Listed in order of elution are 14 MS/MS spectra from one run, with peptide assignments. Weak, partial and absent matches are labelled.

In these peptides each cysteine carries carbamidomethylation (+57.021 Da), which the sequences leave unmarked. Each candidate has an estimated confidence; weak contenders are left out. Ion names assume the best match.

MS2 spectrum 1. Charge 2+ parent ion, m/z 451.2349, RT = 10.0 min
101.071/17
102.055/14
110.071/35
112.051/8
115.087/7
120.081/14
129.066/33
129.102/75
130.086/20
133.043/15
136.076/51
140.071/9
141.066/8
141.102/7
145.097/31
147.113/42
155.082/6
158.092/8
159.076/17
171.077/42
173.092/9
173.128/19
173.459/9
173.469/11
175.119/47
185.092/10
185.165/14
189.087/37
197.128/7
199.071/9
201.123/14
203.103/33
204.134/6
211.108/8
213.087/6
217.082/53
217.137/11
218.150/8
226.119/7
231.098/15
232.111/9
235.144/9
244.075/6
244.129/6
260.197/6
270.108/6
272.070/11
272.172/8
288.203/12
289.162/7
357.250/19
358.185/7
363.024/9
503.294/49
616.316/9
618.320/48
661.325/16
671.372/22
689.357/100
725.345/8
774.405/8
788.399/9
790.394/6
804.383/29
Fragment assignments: {"y1 +K": 147.113, "y2 +L": 260.197, "y3 +P": 357.250, "y6 +ENA": 671.372, "b2 +TE": 231.098, "y1-18": 129.102, "y1-17": 130.086, "b2-18": 213.087, "a2": 203.103, "immonium E": 102.055}
Top candidate: TEENAPLK
Conf.: 55%
Runners-up: something else, 45%

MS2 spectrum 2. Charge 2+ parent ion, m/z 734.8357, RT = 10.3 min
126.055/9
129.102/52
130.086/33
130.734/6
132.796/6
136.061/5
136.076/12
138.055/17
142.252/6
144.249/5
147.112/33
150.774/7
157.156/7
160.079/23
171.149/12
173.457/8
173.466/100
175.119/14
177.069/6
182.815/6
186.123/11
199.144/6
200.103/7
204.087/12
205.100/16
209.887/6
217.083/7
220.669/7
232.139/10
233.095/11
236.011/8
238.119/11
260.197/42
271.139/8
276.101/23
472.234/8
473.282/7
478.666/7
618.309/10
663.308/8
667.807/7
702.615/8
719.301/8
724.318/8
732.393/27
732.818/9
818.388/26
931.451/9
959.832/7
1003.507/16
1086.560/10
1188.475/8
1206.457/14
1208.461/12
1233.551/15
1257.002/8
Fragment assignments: {"y1 +K": 147.112, "y2 +L": 260.197, "y5 +NED": 618.309, "y7 +AE": 818.388, "y9 +GK": 1003.507, "y11 +DD": 1233.551, "y12^2 +T": 667.807, "b2 +MT": 233.095, "b7": 719.301, "b11": 1206.457, "y1-18": 129.102, "y1-17": 130.086, "a2": 205.100, "prec-18^2": 724.318}
Top candidate: MTDDGKAENEDLK isolated at M+3
Conf.: 99%
Mods: none
Intensity explained: 37%
Bonds covered: 8 of 12

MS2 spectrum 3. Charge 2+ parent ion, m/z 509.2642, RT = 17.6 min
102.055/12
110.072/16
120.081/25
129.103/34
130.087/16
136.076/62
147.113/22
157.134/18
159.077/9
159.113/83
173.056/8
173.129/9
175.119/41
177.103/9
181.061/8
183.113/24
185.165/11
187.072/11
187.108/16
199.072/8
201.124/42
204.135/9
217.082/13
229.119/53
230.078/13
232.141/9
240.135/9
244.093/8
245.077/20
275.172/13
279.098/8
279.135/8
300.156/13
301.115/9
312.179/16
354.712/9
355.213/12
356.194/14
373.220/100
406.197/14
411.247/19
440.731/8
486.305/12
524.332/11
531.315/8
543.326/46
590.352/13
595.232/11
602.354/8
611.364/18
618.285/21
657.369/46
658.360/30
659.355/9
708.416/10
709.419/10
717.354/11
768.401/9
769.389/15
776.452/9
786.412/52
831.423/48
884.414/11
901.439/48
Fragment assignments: {"y1 +R": 175.119, "y3 +PT": 373.220, "y4 +L": 486.305, "y5 +G": 543.326, "y6 +N": 657.369, "y7 +E": 786.412, "y8 +D": 901.439, "b2 +LD": 229.119, "y3-18": 355.213, "y3-17": 356.194, "y7-18": 768.401, "y7-17": 769.389, "y8-17": 884.414, "a2": 201.124, "internal-ENG": 301.115, "immonium E": 102.055}
Top candidate: LDENGLPTR isolated at M+3
Conf.: 90%
Mods: none
Intensity explained: 40%
Bonds covered: 7 of 8

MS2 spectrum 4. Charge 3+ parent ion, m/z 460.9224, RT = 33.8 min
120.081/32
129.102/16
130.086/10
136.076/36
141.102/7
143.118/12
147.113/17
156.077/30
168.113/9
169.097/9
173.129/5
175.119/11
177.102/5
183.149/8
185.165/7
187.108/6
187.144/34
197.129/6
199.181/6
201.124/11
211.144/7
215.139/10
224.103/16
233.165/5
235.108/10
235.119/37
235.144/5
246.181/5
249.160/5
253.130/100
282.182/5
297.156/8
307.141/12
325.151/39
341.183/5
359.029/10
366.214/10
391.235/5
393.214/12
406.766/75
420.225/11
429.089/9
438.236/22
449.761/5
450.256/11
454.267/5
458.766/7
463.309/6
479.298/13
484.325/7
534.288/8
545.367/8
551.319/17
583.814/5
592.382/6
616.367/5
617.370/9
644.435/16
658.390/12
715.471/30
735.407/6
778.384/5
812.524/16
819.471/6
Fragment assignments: {"y1 +K": 147.113, "y3 +PF": 391.235, "y6 +TDK": 735.407, "y10^2": 583.814, "b2 +TI": 215.139, "y1-18": 129.102, "y1-17": 130.086, "b2-18": 197.129, "a2": 187.144, "immonium F": 120.081}
Top candidate: TIVGFQTDKPFK
Conf.: 75%
Runners-up: something else, 25%

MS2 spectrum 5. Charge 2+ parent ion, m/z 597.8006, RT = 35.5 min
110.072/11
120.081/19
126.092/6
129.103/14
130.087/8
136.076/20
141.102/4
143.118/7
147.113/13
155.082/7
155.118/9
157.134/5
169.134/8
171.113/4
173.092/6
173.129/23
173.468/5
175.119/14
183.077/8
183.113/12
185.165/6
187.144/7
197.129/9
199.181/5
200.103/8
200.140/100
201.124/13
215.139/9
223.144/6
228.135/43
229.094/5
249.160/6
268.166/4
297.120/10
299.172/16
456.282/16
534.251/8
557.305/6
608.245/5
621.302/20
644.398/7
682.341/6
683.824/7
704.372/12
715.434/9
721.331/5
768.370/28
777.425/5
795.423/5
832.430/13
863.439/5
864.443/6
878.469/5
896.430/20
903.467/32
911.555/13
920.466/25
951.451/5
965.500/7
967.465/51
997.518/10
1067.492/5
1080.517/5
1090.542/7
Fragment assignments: {"y1 +R": 175.119, "y5": 621.302, "y6 +F": 768.370, "y7 +Q": 896.430, "y8 +A": 967.465, "b2 +NI": 228.135, "b3 +A": 299.172, "y5-64": 557.305, "y6-64": 704.372, "y7-64": 832.430, "y8-64": 903.467, "a2": 200.140, "immonium F": 120.081}
Top candidate: NIAQFGEM(ox)IR
Conf.: 99%
Mods: oxidation on M8
Intensity explained: 47%
Bonds covered: 5 of 9

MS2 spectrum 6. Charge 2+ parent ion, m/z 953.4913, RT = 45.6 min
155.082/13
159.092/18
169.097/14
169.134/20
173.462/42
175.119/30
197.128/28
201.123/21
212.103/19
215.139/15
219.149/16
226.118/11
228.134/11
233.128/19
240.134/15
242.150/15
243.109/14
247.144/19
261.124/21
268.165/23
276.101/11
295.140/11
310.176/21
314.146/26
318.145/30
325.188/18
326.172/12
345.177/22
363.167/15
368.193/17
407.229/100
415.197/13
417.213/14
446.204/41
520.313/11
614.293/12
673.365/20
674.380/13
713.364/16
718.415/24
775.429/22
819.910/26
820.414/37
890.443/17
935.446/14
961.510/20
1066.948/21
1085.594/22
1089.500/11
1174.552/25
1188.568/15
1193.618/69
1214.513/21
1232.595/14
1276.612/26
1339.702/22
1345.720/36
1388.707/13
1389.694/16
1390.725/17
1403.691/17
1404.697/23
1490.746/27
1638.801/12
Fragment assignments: {"y2 +YK": 310.176, "y3 +P": 407.229, "y4 +L": 520.313, "y6 +PT": 718.415, "y10": 1193.618, "y14": 1638.801, "y14^2": 819.910, "b2 +VP": 197.128, "b3 +A": 268.165, "b7": 713.364, "b11": 1188.568, "a2": 169.134, "internal-APG": 226.118, "internal-PGY": 318.145, "internal-PGYQ": 446.204, "internal-PAPGYQ": 614.293, "y14^2+i": 820.414}
Top candidate: VPAPGYQPTYNPTLPYK
Conf.: 90%
Mods: none
Intensity explained: 36%
Bonds covered: 7 of 16

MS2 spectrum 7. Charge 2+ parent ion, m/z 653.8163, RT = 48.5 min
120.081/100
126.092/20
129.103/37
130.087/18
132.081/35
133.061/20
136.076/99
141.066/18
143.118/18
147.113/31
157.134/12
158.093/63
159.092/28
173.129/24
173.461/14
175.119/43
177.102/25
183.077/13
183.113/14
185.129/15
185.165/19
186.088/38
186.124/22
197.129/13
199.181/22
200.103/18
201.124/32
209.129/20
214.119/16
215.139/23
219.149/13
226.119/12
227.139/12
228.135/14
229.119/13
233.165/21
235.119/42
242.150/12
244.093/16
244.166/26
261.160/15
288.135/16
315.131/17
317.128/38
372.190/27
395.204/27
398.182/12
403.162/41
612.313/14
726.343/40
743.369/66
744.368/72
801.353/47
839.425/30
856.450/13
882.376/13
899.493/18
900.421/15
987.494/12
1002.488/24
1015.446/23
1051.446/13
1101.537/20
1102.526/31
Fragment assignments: {"y1 +N": 133.061, "y6": 744.368, "b2 +NA": 186.088, "b3 +M": 317.128, "y2-18": 228.135, "y2-17": 229.119, "y6-18": 726.343, "a2": 158.093, "internal-PHY": 398.182, "internal-PHYTL": 612.313, "immonium F": 120.081, "immonium Y": 136.076}
Top candidate: NAMFVPHYTLN
Conf.: 35%
Runners-up: something else, 65%

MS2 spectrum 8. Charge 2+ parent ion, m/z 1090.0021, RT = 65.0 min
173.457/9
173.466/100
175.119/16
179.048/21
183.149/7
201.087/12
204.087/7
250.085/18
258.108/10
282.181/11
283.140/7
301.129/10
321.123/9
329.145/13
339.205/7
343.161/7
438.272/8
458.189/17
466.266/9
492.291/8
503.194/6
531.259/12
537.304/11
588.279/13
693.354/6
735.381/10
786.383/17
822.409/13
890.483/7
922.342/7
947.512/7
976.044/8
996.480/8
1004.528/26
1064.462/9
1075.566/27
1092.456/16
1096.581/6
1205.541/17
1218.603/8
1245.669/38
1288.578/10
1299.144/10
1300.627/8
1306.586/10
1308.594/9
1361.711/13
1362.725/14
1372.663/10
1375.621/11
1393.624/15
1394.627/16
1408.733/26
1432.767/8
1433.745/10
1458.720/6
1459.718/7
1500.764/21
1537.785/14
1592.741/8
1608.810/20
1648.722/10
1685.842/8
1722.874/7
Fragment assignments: {"y1 +C": 179.048, "y2 +A": 250.085, "y3 +A": 321.123, "y5 +PL": 531.259, "y6 +G": 588.279, "y8 +PT": 786.383, "b2 +YH": 301.129, "b7": 922.342, "b9 +GL": 1092.456, "b10 +L": 1205.541, "b11 +T": 1306.586, "b12 +S": 1393.624, "b11-18": 1288.578, "b12-18": 1375.621, "a9": 1064.462, "internal-PLA": 282.181, "internal-GPLA": 339.205, "internal-SPTG": 343.161, "internal-PTGPL": 466.266, "internal-PTGPLA": 537.304, "b12+i": 1394.627}
Top candidate: YHGEQFCGLLTSPTGPLAAC
Conf.: 99%
Mods: only the fixed ones
Intensity explained: 30%
Bonds covered: 11 of 19

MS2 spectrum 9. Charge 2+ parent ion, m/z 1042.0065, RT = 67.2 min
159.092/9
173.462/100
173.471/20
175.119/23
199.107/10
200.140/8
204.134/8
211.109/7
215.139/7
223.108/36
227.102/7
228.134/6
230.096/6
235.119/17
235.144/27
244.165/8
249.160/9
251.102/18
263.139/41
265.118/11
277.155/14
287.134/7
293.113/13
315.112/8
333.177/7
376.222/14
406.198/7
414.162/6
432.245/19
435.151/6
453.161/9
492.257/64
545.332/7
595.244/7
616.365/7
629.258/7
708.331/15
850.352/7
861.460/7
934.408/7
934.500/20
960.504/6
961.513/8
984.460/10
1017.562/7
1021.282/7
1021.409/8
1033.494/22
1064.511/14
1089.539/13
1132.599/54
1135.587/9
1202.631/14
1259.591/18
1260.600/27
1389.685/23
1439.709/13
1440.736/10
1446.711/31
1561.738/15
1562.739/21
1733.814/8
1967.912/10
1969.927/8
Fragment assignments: {"y2 +GK": 204.134, "y3 +E": 333.177, "y4 +V": 432.245, "y5 +I": 545.332, "y6 +A": 616.365, "y9 +TNE": 960.504, "y10 +E": 1089.539, "y11 +I": 1202.631, "b2 +EY": 293.113, "b3 +I": 406.198, "a2": 265.118, "immonium W": 159.092, "y9+i": 961.513}
Top candidate: EYISSNWIETNEAIVEGK isolated at M+1
Conf.: 90%
Mods: none
Intensity explained: 13%
Bonds covered: 10 of 17

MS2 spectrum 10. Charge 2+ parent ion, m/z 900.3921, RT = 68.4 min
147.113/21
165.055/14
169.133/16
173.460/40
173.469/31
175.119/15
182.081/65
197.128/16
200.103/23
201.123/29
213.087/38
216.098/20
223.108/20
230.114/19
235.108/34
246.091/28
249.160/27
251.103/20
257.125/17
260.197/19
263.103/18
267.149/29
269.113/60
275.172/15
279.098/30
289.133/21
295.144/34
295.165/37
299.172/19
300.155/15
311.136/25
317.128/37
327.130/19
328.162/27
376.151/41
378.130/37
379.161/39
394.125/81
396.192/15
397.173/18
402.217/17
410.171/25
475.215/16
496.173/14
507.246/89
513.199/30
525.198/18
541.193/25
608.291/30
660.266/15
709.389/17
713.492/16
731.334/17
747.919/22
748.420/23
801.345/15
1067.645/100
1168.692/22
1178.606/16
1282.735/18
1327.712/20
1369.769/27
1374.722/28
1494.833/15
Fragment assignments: {"y1 +Y": 182.081, "y2 +S": 269.113, "y3 +Q": 397.173, "b2 +YD": 279.098, "b3 +D": 394.125, "b4 +F": 541.193, "b6 +FL": 801.345, "y3-18": 379.161, "a2": 251.103, "a4": 513.199, "internal-QAQ": 328.162, "internal-DDF": 378.130, "internal-DFF": 410.171, "internal-DDFF": 525.198}
Top candidate: YDDFFLSSTQAQQSY
Conf.: 99%
Mods: none
Intensity explained: 28%
Bonds covered: 7 of 14

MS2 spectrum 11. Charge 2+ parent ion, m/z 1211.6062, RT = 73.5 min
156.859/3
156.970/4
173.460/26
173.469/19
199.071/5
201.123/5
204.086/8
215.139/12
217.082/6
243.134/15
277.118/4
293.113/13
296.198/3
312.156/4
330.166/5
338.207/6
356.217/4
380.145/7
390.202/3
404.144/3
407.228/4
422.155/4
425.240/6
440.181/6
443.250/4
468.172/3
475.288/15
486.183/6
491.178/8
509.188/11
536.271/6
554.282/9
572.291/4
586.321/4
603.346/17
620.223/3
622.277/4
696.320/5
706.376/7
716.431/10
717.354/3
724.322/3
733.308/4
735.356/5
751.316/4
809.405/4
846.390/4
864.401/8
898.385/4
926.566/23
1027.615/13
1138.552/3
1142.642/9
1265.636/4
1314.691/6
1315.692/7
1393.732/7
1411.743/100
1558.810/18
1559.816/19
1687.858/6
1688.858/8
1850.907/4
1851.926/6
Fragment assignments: {"y5": 475.288, "y16": 1687.858, "y17 +Y": 1850.907, "b2 +EL": 243.134, "b3 +L": 356.217, "b4 +S": 443.250, "b5 +Q(deam)": 572.291, "b6 +Y": 735.356, "b21^2": 1138.552, "b3-18": 338.207, "b4-18": 425.240, "b5-18": 554.282, "a2": 215.139, "y16+i": 1688.858, "y17+i": 1851.926}
Top candidate: ELLSQ(deam)YDFPGDDTPIVRGSALK
Conf.: 80%
Runners-up: something else, 20%

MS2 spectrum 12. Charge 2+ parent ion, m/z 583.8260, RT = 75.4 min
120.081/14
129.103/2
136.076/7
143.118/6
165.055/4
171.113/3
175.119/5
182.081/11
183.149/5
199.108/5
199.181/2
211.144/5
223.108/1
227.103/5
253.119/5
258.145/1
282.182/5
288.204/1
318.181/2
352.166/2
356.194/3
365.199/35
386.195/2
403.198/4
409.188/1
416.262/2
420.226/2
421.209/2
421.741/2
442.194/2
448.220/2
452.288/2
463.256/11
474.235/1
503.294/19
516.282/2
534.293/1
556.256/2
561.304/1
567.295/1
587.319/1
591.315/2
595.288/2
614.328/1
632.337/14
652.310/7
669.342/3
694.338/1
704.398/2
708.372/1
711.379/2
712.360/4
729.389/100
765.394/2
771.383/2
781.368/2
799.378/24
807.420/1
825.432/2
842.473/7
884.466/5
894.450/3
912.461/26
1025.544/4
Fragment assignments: {"y1 +Y": 182.081, "y2 +A": 253.119, "y4 +PL": 463.256, "b2 +AV": 171.113, "b3 +S": 258.145, "b4 +Y": 421.209, "b5 +I": 534.293, "b6 +G": 591.315, "b7 +I": 704.398, "b4-18": 403.198, "b5-18": 516.282, "a2": 143.118, "immonium Y": 136.076}
Top candidate: AVSYIGIPLAY
Conf.: 90%
Mods: none
Intensity explained: 14%
Bonds covered: 8 of 10

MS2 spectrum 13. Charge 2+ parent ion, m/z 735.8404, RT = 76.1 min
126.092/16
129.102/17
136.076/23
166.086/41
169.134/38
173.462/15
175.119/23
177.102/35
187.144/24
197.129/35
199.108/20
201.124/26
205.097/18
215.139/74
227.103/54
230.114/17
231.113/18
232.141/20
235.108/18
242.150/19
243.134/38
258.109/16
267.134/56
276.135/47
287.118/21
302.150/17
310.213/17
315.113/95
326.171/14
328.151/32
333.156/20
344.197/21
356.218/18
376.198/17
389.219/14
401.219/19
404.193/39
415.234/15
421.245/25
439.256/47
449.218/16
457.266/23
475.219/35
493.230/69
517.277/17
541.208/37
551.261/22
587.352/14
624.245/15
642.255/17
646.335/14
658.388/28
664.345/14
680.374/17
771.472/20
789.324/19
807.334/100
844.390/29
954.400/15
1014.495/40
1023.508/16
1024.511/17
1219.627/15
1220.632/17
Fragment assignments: {"y1 +F": 166.086, "y2 +T": 267.134, "y4 +PE": 493.230, "y7 +PGC": 807.334, "y8 +F": 954.400, "b3 +GAI": 242.150, "b6 +GFA": 517.277, "b7 +F": 664.345, "y4-18": 475.219, "y7-18": 789.324, "b7-18": 646.335, "internal-GFA": 276.135, "internal-FPG": 302.150, "internal-PGC": 315.113, "internal-PET": 328.151, "internal-AIGF": 389.219, "internal-PGCPE": 541.208, "internal-PGCPET": 642.255}
Top candidate: GAIGFAFPGCPETF
Conf.: 90%
Mods: only the fixed ones
Intensity explained: 37%
Bonds covered: 6 of 13

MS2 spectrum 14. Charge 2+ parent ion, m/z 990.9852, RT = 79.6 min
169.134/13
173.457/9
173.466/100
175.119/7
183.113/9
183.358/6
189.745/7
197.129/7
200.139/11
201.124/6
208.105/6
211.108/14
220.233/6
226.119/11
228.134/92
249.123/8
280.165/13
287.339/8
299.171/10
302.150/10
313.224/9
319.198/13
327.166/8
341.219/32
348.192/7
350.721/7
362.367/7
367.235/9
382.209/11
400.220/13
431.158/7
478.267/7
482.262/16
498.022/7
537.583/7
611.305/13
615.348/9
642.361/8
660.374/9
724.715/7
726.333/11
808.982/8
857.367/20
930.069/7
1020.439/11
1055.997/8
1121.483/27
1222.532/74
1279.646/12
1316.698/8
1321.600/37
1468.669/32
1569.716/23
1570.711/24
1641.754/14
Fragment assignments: -
Top candidate: none found

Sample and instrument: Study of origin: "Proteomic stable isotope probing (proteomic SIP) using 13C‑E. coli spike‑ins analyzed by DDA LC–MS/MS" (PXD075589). Fecal and culture pellets lysed in SDS/DTT with sonication, TCA/acetone precipitation, urea resolubilisation, iodoacetamide alkylation, FASP trypsin digestion, desalting; spike-in mixes analysed by nanoLC-MS/MS (XSelect CSH C18) on Orbitrap Fusion in DDA mode. Sample details: organism: mouse gut microbiome with Escherichia coli spike-in; material: feces peptides spiked with E. coli peptides; treatment: 13C-labeled E. coli peptide spike-in; dose: 2 atom% 13C. The sample was digested using trypsin. Which instrument and fragmentation? Orbitrap Fusion and HCD.